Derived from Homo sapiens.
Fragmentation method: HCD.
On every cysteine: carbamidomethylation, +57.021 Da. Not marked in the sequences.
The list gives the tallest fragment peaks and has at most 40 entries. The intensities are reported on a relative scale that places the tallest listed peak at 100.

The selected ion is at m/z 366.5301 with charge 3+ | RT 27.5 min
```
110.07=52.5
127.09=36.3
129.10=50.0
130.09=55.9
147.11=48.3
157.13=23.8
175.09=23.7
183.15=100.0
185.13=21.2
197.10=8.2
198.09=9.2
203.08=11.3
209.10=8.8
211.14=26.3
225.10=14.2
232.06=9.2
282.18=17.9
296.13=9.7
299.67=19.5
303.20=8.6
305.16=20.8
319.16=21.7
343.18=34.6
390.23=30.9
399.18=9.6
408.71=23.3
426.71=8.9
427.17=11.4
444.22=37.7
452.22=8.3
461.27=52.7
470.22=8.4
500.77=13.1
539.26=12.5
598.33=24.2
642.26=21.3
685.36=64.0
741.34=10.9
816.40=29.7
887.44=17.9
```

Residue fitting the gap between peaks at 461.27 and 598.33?
The interval measures 137.06 and matches histidine (H), residue mass 137.06.

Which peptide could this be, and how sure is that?
PLAMSHASGVK [very strong, 99%]

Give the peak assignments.
110.07 is H immonium, 129.10 is y1-H2O, 130.09 is y1-NH3, 147.11 is y1, 157.13 is internal LA-CO, 175.09 is internal AM-CO, 183.15 is a2, 185.13 is internal LA, 197.10 is internal SH-CO, 203.08 is internal AM, 209.10 is internal HA, 211.14 is b2, 225.10 is internal SH, 282.18 is b3, 296.13 is internal SHA, 299.67 is y6++, 303.20 is y3, 319.16 is b6++, 343.18 is y7++, 390.23 is y4, 408.71 is y8++, 426.71 is b9++, 444.22 is y9++, 461.27 is y5, 500.77 is y10++, 598.33 is y6, 685.36 is y7, 816.40 is y8, 887.44 is y9

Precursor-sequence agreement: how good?
Theoretical m/z 366.5306; mass error -1.3 ppm.